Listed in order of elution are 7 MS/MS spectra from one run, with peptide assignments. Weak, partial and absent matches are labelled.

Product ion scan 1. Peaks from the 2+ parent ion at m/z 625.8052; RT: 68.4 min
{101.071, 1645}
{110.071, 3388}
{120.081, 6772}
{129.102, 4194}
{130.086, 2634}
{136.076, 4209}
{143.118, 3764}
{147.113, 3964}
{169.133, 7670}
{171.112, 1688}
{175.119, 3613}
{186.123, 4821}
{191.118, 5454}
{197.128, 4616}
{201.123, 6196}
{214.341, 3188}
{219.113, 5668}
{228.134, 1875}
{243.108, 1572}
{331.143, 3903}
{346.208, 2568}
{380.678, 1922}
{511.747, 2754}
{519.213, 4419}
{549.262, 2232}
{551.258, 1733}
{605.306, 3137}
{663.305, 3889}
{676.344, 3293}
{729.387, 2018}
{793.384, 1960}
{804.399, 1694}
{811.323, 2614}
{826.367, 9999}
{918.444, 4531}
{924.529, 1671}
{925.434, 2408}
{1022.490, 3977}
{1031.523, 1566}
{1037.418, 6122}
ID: GIDTAEISM[Oxidation]AAR
Certainty: favoured, 65%
Neutral mass: 1249.596 Da
Ion assignments: 143.118 [a2], 171.112 [b2], 175.119 [y1], 551.258 [y5], 729.387 [y7-CH4SO], 793.384 [y7]

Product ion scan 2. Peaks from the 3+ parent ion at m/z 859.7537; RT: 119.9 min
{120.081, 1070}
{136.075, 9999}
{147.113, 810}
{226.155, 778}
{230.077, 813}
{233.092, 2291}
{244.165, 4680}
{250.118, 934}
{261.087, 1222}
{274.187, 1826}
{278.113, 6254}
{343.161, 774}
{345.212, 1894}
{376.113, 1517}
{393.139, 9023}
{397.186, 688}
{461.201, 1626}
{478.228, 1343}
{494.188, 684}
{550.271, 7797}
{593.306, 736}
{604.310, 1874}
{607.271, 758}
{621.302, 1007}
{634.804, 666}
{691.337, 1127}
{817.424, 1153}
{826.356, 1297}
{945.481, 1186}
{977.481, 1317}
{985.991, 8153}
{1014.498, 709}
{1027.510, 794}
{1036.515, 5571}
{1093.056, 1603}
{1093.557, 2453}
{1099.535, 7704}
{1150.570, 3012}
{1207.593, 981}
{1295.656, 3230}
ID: YNDIVPALR[Methyl]EEC[Carbamidomethyl]GVQNTMQTPK
Certainty: outside chance, 15%
Alternative assignments: YNDIVPALRE[Methyl]EC[Carbamidomethyl]GVQNTMQTPK, outside chance, 10%; YNDIVPALREE[Methyl]C[Carbamidomethyl]GVQNTMQTPK, outside chance, 10%
The fragments leave the site open.
Neutral mass: 2576.239 Da
Ion assignments (first sequence): 136.075 [Y immonium], 147.113 [y1], 226.155 [y2-H2O], 230.077 [internal ND], 244.165 [y2], 250.118 [a2], 261.087 [b2-NH3], 278.113 [b2], 343.161 [internal NDI], 345.212 [y3], 376.113 [b3-NH3], 393.139 [b3], 604.310 [y5], 1027.510 [y18-H2O 2+], 1036.515 [y18 2+], 1093.056 [y19 2+], 1093.557 [y19 2+ isotope], 1150.570 [y20 2+], 1207.593 [y21 2+]

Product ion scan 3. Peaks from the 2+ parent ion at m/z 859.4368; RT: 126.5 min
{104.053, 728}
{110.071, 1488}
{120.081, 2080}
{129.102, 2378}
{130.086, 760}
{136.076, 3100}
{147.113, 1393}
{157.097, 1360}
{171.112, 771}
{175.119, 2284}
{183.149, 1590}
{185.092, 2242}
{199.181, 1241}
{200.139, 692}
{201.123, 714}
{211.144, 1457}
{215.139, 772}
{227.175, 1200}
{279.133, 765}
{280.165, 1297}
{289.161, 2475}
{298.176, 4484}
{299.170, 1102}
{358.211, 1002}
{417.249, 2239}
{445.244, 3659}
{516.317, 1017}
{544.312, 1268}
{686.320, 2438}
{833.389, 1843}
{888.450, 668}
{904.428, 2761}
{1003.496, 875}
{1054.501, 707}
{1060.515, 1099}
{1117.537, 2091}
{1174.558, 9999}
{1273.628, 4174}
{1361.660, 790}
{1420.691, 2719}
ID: SPIFVGGGVAFGPQN[Deamidated]NR
Certainty: favoured, 80%
Alternative assignments: SPIFVGGGVAFGPQ[Deamidated]NNR, outside chance, 10%; SPIFVGGGVAFGPQNN[Deamidated]R, outside chance, 5%
The fragments leave the site open.
Neutral mass: 1716.859 Da
Ion assignments (first sequence): 120.081 [F immonium], 157.097 [a2], 171.112 [internal VA], 175.119 [y1], 183.149 [internal PI-CO], 185.092 [b2], 211.144 [internal PI], 280.165 [b3-H2O], 289.161 [y2], 298.176 [b3], 358.211 [internal PIF], 417.249 [a4], 445.244 [b4], 516.317 [a5], 544.312 [b5], 686.320 [y6], 833.389 [y7], 904.428 [y8], 1003.496 [y9], 1060.515 [y10], 1117.537 [y11], 1174.558 [y12], 1273.628 [y13], 1420.691 [y14]

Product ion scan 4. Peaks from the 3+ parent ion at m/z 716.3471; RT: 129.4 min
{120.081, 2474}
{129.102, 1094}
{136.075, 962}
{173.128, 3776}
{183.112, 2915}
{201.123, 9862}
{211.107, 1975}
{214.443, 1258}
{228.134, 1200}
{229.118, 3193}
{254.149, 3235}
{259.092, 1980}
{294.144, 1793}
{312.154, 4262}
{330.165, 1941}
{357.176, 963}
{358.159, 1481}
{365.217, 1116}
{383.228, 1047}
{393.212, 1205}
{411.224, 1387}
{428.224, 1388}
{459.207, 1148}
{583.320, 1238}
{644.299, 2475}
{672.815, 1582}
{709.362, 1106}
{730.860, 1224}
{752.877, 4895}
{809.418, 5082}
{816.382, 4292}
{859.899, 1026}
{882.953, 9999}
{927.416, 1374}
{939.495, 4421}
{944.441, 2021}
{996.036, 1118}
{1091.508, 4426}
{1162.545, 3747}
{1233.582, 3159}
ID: none found
Neutral mass: 2146.019 Da

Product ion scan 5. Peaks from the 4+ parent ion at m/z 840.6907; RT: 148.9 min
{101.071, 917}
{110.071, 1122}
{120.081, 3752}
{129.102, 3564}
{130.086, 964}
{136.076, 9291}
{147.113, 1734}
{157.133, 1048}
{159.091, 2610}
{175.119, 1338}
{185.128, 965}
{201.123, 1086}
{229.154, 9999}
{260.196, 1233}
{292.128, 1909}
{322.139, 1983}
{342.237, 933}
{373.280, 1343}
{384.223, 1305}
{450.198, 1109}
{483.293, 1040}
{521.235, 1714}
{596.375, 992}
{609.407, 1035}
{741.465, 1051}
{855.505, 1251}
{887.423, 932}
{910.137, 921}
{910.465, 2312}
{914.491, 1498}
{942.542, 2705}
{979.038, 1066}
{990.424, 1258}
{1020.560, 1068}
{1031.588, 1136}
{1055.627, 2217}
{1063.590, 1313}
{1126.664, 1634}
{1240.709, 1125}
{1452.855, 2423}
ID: TGYQAIADEWVGIKPGTDAMLALSMMHVLLK
Certainty: probable, 90%
Matched intensity: 39% | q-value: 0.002 | Neutral mass: 3358.734 Da
Ion assignments: 101.071 [Q immonium], 110.071 [H immonium], 129.102 [y1-H2O], 130.086 [y1-NH3], 136.076 [Y immonium], 147.113 [y1], 159.091 [W immonium], 260.196 [y2], 322.139 [b3], 373.280 [y3], 384.223 [internal QAIA], 450.198 [b4], 521.235 [b5], 609.407 [y5]

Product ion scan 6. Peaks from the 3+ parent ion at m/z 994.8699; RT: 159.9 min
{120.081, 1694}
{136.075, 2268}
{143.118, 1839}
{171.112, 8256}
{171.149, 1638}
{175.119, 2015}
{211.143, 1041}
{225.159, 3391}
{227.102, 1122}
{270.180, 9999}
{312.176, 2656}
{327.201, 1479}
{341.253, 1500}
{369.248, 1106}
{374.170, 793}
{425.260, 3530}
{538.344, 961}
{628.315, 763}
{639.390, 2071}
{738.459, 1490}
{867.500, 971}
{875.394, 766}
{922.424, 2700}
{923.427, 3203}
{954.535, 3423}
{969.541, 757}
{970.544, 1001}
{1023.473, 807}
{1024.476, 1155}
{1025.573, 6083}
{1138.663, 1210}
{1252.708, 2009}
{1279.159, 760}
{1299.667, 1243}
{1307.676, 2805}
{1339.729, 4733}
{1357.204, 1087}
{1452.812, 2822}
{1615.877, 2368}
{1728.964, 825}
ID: not identified
Neutral mass: 2981.588 Da

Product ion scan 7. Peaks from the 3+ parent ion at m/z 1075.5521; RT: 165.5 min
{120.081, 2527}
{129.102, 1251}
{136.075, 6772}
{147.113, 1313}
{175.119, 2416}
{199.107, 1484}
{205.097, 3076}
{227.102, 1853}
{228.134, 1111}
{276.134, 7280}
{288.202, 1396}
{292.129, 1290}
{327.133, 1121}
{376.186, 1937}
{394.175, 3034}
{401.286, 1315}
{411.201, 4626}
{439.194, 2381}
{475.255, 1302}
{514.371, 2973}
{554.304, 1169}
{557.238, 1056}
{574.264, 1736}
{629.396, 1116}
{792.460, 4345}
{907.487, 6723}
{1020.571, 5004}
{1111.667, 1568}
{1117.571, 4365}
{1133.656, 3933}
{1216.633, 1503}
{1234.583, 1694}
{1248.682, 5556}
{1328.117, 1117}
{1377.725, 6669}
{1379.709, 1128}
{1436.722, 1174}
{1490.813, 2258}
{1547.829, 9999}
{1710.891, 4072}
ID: FLDVPIAITDATN[Deamidated]LTEAGYVGEDVENILTK as its M+2 isotope
Certainty: uncertain, 55%
Alternative assignments: FLDVPIAITDATNLTEAGYVGEDVENILTK as its M+3 isotope, outside chance, 5%
Deamidation and a 13C precursor both add about 1 Da.
Neutral mass: 3223.634 Da (M+2 peak)
Ion assignments (first sequence): 120.081 [F immonium], 129.102 [y1-H2O], 136.075 [Y immonium], 147.113 [y1], 376.186 [b3], 475.255 [b4], 1117.571 [y10], 1216.633 [y11], 1379.709 [y12], 1436.722 [y13]

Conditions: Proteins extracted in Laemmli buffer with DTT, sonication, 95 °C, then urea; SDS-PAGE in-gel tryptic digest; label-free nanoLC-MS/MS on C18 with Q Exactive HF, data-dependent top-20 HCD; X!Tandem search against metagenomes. Sample conditions: organism: microbial mat metagenome (Epsilon- and Gammaproteobacteria); material: filamentous microbial biofilm; setting: shallow-water marine gas vent, about 3 m depth; extract: total protein, Laemmli buffer and urea, in-gel trypsin digest; method: label-free nanoLC-MS/MS, C18, Q Exactive HF, data-dependent acquisition. Protease used: trypsin.